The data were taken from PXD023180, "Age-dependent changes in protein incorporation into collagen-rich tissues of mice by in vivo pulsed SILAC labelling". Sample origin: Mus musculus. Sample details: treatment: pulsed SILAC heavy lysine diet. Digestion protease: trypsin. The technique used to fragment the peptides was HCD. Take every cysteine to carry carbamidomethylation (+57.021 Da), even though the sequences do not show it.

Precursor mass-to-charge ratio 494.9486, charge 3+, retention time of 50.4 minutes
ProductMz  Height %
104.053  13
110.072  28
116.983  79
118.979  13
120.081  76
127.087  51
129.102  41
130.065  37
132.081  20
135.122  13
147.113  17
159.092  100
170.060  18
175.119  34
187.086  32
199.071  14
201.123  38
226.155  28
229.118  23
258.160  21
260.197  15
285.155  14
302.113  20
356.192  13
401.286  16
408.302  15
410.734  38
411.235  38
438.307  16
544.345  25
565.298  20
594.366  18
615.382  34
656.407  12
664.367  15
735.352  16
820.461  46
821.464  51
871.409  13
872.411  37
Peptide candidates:
- EDPKLVWAANVLK (probable, 90%)
Mods: none
Calculated monoisotopic mass: 1481.8242 Da
Mass error: -0.2 ppm
Share of listed intensity explained: 23%
Bond coverage: 4 of 12
Protein: Nebulin (Neb, A0A571BF58)
Organism: Mus musculus
Stretches of unproven order: E1-W7, A9-V11
Annotation: 147.11 (y1); 260.20 (y2); 544.35 (y5); 615.38 (y6); 129.10 (y1-18); 565.30 (b5-18); 664.37 (b6-18); 159.09 (immonium W)